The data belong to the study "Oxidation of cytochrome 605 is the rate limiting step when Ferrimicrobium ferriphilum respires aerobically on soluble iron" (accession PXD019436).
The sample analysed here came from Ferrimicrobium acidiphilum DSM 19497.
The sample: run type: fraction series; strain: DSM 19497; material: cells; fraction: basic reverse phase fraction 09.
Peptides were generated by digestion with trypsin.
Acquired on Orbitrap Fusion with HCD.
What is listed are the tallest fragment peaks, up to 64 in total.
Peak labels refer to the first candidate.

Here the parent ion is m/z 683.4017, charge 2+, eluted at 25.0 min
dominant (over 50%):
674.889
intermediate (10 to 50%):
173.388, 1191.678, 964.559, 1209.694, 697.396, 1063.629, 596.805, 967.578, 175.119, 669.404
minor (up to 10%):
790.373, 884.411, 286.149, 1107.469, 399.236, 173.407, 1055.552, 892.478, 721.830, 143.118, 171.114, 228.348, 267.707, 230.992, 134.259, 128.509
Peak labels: 175.119 -> y1 +R | 669.404 -> y6 | 967.578 -> y9 +VQA | 1209.694 -> y11 +LE | 399.236 -> b3 +RLE | 697.396 -> b6 +VQA | 964.559 -> b9 +PGI | 1063.629 -> b10 +V | 1191.678 -> b11 +Q | 286.149 -> y2-NH3 | 674.889 -> parent-NH3++ | 143.118 -> internal GI-CO | 171.114 -> internal GI
Top hit: RLEVQAPGIVQR
Match confidence: almost certain
Alternatives: none
Formula: C59H104N20O17; Calculated monoisotopic mass: 1364.7888 Da; Matched intensity: 67%; Bonds covered: 6 of 11; Organism: Ferrimicrobium acidiphilum